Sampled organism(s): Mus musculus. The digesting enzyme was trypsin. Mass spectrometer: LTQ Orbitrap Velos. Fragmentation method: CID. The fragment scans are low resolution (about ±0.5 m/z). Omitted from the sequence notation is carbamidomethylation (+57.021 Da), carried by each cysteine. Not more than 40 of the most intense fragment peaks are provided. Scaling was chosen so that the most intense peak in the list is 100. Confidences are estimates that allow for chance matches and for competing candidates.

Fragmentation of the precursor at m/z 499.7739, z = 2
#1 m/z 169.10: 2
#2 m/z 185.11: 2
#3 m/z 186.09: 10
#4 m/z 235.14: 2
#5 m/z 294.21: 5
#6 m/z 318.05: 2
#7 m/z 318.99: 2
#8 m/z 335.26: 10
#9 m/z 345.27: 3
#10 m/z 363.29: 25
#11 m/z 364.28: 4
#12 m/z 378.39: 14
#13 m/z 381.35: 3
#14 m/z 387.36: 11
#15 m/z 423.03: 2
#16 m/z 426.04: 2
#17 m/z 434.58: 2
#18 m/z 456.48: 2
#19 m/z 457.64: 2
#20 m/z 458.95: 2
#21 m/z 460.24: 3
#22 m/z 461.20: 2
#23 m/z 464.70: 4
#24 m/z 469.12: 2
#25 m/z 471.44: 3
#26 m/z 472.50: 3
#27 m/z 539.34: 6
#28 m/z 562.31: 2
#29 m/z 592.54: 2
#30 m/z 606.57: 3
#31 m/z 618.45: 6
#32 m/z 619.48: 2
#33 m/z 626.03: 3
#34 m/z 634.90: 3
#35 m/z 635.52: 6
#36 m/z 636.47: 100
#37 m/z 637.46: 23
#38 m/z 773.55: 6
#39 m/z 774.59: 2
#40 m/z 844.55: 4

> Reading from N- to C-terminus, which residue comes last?
Arginine (R).

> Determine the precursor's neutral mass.
997.533 Da, from (m/z − 1.00728) × 2.

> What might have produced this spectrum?
GPAHPGTPVR[+10.0083]
Estimated probability: 99%

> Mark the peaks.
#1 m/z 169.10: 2 ?
#2 m/z 185.11: 2 ?
#3 m/z 186.09: 10 ?
#4 m/z 235.14: 2 ?
#5 m/z 294.21: 5 ?
#6 m/z 318.05: 2 ?
#7 m/z 318.99: 2 y6^2+
#8 m/z 335.26: 10 a4
#9 m/z 345.27: 3 b4-18
#10 m/z 363.29: 25 b4
#11 m/z 364.28: 4 ?
#12 m/z 378.39: 14 y7-18^2+
#13 m/z 381.35: 3 y3
#14 m/z 387.36: 11 y7^2+
#15 m/z 423.03: 2 ?
#16 m/z 426.04: 2 ?
#17 m/z 434.58: 2 ?
#18 m/z 456.48: 2 ?
#19 m/z 457.64: 2 ?
#20 m/z 458.95: 2 ?
#21 m/z 460.24: 3 b5
#22 m/z 461.20: 2 ?
#23 m/z 464.70: 4 ?
#24 m/z 469.12: 2 ?
#25 m/z 471.44: 3 y9^2+
#26 m/z 472.50: 3 ?
#27 m/z 539.34: 6 y5
#28 m/z 562.31: 2 ?
#29 m/z 592.54: 2 ?
#30 m/z 606.57: 3 ?
#31 m/z 618.45: 6 ?
#32 m/z 619.48: 2 ?
#33 m/z 626.03: 3 ?
#34 m/z 634.90: 3 ?
#35 m/z 635.52: 6 ?
#36 m/z 636.47: 100 y6
#37 m/z 637.46: 23 y6 13C
#38 m/z 773.55: 6 y7
#39 m/z 774.59: 2 y7 13C
#40 m/z 844.55: 4 y8

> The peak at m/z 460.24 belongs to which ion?
Ion b5 is the peak at m/z 460.24: the first 5 residues (GPAHP), charge 1+.

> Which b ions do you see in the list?
b4 and b5.

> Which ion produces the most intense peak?
The annotation at m/z 636.47 is y6, which stands for the last 6 residues (PGTPVR), charge 1+.

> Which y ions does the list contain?
y3, y5, y6, y7, y8 and y9.